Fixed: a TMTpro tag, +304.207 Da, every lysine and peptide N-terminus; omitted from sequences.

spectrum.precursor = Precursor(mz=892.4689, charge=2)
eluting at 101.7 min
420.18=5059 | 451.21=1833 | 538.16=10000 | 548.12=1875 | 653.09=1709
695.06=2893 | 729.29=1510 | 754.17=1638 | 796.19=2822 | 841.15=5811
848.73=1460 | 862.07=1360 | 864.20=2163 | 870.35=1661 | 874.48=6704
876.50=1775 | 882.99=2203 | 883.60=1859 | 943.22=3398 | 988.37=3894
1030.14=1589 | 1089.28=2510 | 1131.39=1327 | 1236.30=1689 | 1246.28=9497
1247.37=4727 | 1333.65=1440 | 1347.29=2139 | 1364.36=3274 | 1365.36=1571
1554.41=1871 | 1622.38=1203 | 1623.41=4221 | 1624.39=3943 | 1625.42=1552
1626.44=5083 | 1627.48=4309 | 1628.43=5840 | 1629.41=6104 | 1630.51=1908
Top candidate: DQFTFSTDSK
Estimated confidence: 99%
Mods: only the fixed ones | Formula: C67[13C]14H124N14[15N]4O26 | Precursor error: -3.0 ppm | Matched intensity: 56% | Bond coverage: 9 of 9 | Order not fixed by the main ion series: none
Peak annotations: 451.21 = y1 | 538.16 = y2 | 653.09 = y3 | 754.17 = y4 | 841.15 = y5 | 988.37 = y6 | 1089.28 = y7 | 1236.30 = y8 | 1364.36 = y9 | 420.18 = b1 | 548.12 = b2 | 695.06 = b3 | 796.19 = b4 | 943.22 = b5 | 1030.14 = b6 | 1131.39 = b7 | 1246.28 = b8 | 1347.29 = y9-NH3 | 882.99 = parent-H2O++ | 1247.37 = b8 isotope | 1365.36 = y9 isotope

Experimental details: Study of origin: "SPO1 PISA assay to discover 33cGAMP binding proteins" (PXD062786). The sample is from Bacillus phage SPO1. Recorded for this sample: material: phage-infected cell lysate; extract: soluble protein after heat treatment (PISA); multiplexed conditions: buffer control, 3′3′-cGAMP 200 µM, 3′3′-cGG 200 µM; heat gradient 48–58 °C. The proteins underwent trypsin digestion. Precursors were fragmented using CID; instrument: Orbitrap Eclipse. Fragment tolerance: 0.5 m/z.